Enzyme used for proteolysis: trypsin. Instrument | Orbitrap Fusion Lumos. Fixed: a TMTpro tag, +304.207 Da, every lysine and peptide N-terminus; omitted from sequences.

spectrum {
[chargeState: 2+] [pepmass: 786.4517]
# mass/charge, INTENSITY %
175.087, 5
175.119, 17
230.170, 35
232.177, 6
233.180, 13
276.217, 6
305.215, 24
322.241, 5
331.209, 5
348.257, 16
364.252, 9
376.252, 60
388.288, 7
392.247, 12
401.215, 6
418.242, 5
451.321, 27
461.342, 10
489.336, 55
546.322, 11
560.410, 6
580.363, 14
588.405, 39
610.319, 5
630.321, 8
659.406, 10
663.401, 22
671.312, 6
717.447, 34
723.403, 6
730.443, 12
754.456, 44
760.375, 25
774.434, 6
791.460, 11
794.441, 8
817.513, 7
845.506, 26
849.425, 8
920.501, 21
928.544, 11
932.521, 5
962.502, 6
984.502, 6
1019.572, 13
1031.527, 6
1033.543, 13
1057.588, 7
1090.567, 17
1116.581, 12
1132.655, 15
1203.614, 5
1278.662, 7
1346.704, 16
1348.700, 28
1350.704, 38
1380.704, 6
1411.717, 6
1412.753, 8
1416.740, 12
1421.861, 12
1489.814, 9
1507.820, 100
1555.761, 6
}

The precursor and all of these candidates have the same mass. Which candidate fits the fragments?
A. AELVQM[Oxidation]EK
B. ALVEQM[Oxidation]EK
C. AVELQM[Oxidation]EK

(B)
Ion matches (b and y): 5 for A, 8 for B and 5 for C.

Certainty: confident
Fragment assignments: 305.215 = intact tag; 348.257 = a1; 376.252 = b1; 451.321 = y1; 461.342 = a2; 489.336 = b2; 560.410 = a3; 580.363 = y2; 588.405 = b3; 663.401 = y3-CH4SO; 717.447 = b4; 754.456 = prec-CH4SO++; 791.460 = y4-CH4SO; 817.513 = a5; 845.506 = b5; 920.501 = y5-CH4SO; 928.544 = b6-CH4SO; 984.502 = y5; 1019.572 = y6-CH4SO; 1057.588 = b7-CH4SO; 1132.655 = y7-CH4SO